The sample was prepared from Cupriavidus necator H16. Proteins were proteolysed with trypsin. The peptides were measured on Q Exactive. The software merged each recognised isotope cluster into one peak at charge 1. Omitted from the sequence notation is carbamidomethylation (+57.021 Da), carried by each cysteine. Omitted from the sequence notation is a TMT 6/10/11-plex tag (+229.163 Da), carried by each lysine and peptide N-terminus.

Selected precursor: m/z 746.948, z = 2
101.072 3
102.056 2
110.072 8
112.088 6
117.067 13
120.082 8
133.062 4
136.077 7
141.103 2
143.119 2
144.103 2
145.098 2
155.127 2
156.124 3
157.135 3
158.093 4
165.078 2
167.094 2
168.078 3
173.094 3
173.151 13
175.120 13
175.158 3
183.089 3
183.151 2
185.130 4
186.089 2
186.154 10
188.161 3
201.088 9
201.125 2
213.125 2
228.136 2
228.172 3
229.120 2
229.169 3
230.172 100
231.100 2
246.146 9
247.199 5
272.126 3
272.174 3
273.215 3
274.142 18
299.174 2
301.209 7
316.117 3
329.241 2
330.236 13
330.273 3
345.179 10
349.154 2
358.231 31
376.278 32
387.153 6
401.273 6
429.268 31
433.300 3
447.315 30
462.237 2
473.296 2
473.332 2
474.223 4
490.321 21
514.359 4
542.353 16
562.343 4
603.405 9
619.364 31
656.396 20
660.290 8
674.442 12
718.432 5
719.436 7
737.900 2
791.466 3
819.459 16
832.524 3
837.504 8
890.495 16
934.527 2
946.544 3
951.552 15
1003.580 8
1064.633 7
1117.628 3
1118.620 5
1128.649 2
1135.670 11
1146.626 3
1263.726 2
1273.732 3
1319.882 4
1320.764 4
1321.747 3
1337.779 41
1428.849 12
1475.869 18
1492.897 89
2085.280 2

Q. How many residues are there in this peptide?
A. Length: 9 residues.

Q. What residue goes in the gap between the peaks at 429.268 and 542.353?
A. A gap of 113.085 fits leucine or isoleucine (L/I), residue mass 113.084.

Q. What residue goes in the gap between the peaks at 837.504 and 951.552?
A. Here the gap is 114.048, a match for asparagine (N) with its residue mass of 114.043.

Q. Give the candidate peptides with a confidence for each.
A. QAINYAINK, very high

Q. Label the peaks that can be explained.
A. 101.072 -> Q immonium; 136.077 -> Y immonium; 230.172 -> whole tag; 299.174 -> int(AIN); 330.236 -> a(1); 349.154 -> int(NYA); 358.231 -> b(1); 376.278 -> y(1); 401.273 -> a(2); 429.268 -> b(2); 462.237 -> int(AINY); 473.296 -> y(2)-17; 490.321 -> y(2); 514.359 -> a(3); 542.353 -> b(3); 603.405 -> y(3); 656.396 -> b(4); 674.442 -> y(4); 791.466 -> a(5); 819.459 -> b(5); 837.504 -> y(5); 890.495 -> b(6); 934.527 -> y(6)-17; 951.552 -> y(6); 1003.580 -> b(7); 1064.633 -> y(7); 1117.628 -> b(8); 1135.670 -> y(8); 1492.897 -> p

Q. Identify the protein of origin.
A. Glutathione-binding protein GsiB (gsiB, A0AAE5ZDG5), residues 291 to 299; the same sequence is also encoded elsewhere (other genes: 1).

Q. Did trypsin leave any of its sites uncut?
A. Missed sites: 0.